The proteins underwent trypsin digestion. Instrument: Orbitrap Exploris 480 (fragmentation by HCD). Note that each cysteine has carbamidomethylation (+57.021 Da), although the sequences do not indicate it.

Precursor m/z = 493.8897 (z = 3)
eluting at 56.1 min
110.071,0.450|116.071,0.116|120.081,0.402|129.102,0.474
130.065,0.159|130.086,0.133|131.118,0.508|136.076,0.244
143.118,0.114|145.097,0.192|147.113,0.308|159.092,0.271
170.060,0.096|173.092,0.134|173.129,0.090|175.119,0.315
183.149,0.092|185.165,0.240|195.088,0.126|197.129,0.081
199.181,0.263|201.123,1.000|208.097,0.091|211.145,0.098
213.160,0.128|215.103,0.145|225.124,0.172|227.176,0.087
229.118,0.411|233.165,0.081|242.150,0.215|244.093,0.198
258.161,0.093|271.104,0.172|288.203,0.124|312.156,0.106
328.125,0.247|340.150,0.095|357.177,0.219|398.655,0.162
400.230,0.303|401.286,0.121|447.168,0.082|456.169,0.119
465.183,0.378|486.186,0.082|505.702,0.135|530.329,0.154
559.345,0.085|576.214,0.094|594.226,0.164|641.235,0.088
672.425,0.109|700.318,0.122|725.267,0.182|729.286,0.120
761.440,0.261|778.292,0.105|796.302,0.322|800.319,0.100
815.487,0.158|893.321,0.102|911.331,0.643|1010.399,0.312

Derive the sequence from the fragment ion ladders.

The uncharged mass of the precursor at m/z 493.8897 (3+) is 1478.647 Da.

The y ladder begins at 19.018 (water plus a proton) and is read from the C-terminus:
y2 271.104: +252.086 = maybe D + H; order not shown
y3 328.125: +57.021 = G
y4 465.183: +137.058 = H
y5 594.226: +129.043 = E
y6 725.267: +131.041 = M
y7 796.302: +71.035 = A
y8 911.331: +115.029 = D
y9 1010.399: +99.068 = V
Step from the final y ion to the whole peptide (MH+): 469.26 = an unread stretch

For the b series, read from the N-terminus and start from a proton (1.007):
b2 242.150: +241.143 = maybe L/I + Q; order not shown
b3 357.177: +115.027 = D

Joining the ladders at b 357.177 and y 1010.399: 113.09 = L/I

Combined: {241.143}DLVDAMEHG{252.086}. These steps give only the mass of each gap. Read L as L or I.

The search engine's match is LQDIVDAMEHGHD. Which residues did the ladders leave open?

241.143 Da is LQ, whose residues add up to 241.143.
252.086 Da is HD, whose residues add up to 252.086.
Total: 1478.646 Da calculated, 1478.647 Da from the precursor.

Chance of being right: 0.99
Fragment matches: 271.104 is y2, 328.125 is y3, 465.183 is y4, 594.226 is y5, 725.267 is y6, 796.302 is y7, 398.655 is y7 2+, 911.331 is y8, 456.169 is y8 2+, 1010.399 is y9, 505.702 is y9 2+, 242.150 is b2, 357.177 is b3, 447.168 is y4-H2O, 576.214 is y5-H2O, 778.292 is y7-H2O, 893.321 is y8-H2O, 225.124 is b2-NH3, 340.150 is b3-NH3, 110.071 is immonium H